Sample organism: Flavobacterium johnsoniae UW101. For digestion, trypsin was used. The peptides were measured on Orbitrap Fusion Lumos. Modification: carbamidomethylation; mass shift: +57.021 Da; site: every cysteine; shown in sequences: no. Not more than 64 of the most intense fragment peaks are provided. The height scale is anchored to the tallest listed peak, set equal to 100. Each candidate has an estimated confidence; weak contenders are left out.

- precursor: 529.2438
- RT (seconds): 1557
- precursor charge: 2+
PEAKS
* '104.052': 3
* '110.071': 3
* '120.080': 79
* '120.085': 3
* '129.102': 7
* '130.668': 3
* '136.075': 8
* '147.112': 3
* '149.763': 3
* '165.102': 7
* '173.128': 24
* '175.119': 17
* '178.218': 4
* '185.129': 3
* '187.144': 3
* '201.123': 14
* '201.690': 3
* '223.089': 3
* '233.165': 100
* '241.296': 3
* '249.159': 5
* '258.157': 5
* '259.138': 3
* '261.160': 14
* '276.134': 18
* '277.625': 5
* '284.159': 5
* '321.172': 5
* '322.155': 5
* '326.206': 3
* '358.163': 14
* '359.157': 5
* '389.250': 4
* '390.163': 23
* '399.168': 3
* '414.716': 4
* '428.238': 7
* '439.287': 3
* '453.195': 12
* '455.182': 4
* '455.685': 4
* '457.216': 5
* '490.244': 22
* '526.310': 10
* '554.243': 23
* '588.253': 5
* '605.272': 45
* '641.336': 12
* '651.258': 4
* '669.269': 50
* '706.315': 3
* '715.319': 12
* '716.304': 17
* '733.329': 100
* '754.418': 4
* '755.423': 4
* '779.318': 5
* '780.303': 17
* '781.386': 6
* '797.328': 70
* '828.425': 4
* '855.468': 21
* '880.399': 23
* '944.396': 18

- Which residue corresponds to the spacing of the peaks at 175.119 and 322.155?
  The difference is 147.036, which corresponds to methionine (M) with oxidation, residue mass 147.035.

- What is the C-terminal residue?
  It is arginine (R).

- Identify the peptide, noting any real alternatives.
  LFQDTMM[Oxidation]R
Probability: 90%
Close rivals: LFQDTM[Oxidation]MR, 10%
These differ only in where the modification sits.

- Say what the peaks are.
  M immonium: 104.052
F immonium: 120.080
y(1): 175.119
a(2): 233.165
y(2)-CH4SO: 258.157
b(2): 261.160
internal-FQ: 276.134
y(4)++: 277.625
y(2): 322.155
y(6)-H2O++: 390.163
y(6)++: 399.168
y(3): 453.195
y(4)-CH4SO: 490.244
y(4): 554.243
y(5)-CH4SO: 605.272
y(5)-H2O: 651.258
y(5): 669.269
y(6)-CH4SO: 733.329
y(6)-H2O: 779.318
y(6)-NH3: 780.303
y(6): 797.328
y(7)-CH4SO: 880.399
y(7): 944.396

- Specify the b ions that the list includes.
  b2.

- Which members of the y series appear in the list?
  y1, y2, y3, y4, y5, y6 and y7.